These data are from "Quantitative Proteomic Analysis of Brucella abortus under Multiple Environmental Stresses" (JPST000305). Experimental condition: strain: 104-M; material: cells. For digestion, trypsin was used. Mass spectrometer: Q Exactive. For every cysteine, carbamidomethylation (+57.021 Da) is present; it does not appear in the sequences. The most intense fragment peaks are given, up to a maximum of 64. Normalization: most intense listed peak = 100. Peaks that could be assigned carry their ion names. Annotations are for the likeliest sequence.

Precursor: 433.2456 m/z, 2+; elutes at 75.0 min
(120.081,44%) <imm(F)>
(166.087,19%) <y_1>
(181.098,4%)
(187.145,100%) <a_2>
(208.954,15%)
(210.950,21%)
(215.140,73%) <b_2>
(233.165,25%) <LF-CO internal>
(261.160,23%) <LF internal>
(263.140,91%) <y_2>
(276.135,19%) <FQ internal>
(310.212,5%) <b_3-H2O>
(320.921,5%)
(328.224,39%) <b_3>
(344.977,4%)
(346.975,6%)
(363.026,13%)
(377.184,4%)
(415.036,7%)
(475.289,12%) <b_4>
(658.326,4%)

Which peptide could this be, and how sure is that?
TLLFQPF
Confidence in the match: 98%
Other possibilities: none

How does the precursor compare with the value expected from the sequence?
theoretical_mz=433.2445; error=+2.4 ppm.

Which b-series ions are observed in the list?
b2, b3 and b4.